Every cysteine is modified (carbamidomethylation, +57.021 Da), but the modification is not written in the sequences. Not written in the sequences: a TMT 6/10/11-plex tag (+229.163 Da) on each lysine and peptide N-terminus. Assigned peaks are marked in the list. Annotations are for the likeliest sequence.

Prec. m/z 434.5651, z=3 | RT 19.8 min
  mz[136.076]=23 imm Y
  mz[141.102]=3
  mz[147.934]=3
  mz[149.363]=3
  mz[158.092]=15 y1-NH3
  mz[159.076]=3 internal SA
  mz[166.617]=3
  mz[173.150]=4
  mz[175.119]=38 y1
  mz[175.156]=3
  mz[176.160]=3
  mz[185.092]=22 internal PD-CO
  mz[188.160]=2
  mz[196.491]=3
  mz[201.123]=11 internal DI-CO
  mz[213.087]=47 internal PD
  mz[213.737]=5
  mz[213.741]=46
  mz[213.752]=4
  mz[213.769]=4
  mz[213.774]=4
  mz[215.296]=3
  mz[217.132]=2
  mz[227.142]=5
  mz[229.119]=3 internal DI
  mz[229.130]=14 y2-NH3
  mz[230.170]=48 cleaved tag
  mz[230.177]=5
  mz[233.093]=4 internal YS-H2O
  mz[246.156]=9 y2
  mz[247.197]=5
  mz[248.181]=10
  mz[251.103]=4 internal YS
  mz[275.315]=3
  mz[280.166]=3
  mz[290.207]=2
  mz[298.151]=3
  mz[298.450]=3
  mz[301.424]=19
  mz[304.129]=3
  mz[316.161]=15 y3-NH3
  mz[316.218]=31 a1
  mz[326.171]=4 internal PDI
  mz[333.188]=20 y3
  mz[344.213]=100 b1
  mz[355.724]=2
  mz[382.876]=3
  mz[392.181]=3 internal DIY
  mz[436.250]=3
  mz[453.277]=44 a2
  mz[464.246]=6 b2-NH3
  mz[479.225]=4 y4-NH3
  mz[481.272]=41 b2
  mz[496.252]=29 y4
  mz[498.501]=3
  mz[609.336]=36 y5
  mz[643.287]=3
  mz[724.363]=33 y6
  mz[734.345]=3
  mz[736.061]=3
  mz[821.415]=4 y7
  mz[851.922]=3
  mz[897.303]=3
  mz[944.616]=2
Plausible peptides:
- NHPDIYSAR [high]
Formula: C54[13C]4H89N16[15N]O17
Intensity explained: 77%

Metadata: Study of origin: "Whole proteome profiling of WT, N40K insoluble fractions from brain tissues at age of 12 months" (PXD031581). Biological source: Mus musculus. Sample conditions: run type: fraction series; material: hippocampus; time: 12 months of age; extract: RIPA-insoluble fraction (8 M urea, 2% SDS); tmt mix: wild type and N40K transgenic; fraction: 30. The enzyme used for digestion was trypsin. Precursors were fragmented using HCD; instrument: Q Exactive HF.